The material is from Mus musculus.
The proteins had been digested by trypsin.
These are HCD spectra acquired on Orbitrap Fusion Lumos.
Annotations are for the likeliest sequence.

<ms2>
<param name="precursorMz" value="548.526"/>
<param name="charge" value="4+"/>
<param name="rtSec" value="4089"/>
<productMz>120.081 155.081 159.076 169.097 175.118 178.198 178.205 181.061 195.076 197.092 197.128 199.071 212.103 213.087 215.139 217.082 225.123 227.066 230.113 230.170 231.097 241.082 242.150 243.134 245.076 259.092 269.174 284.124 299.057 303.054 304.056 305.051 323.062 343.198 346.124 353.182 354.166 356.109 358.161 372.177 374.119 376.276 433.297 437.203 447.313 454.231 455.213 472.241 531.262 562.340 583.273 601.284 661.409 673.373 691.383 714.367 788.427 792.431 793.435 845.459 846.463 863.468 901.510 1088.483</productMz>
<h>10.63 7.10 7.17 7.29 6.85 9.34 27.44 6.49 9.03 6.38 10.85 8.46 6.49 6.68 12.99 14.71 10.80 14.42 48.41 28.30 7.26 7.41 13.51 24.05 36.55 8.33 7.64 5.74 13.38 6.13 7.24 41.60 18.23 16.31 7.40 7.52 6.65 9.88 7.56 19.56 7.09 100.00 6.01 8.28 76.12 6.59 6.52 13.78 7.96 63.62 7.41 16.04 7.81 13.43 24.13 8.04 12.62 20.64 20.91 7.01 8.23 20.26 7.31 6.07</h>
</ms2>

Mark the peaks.
212.10,b2-H2O
213.09,b2-NH3
215.14,int LE-CO
217.08,int ED-CO
225.12,int LE-H2O
227.07,int ED-H2O
230.11,b2
230.17,cleaved tag
231.10,int TE
241.08,int EE-H2O
242.15,int QL
243.13,int LE
245.08,int ED
259.09,int EE
343.20,b3
346.12,int TED
354.17,int LEE-H2O
356.11,int EDE-H2O
358.16,int LED
372.18,int LEE
374.12,int EDE
376.28,y1
447.31,y2
454.23,b4-H2O
455.21,b4-NH3
472.24,b4
562.34,y3
583.27,b5-H2O
601.28,b5
673.37,y4-H2O
691.38,y4
714.37,b6
792.43,y5
793.44,y5 13C
845.46,y6-H2O
863.47,y6

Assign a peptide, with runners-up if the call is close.
TQLEELEDELQATEDAK(tmt)
Estimated confidence: 99%

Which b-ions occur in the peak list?
b2, b3, b4, b5 and b6.

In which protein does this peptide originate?
Myosin-10 (Myh10, Q61879), residues 1546 to 1562 (shared; other genes: 2).

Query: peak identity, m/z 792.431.
m/z 792.431 = y5; the last 5 residues (TEDAK), charge 1+.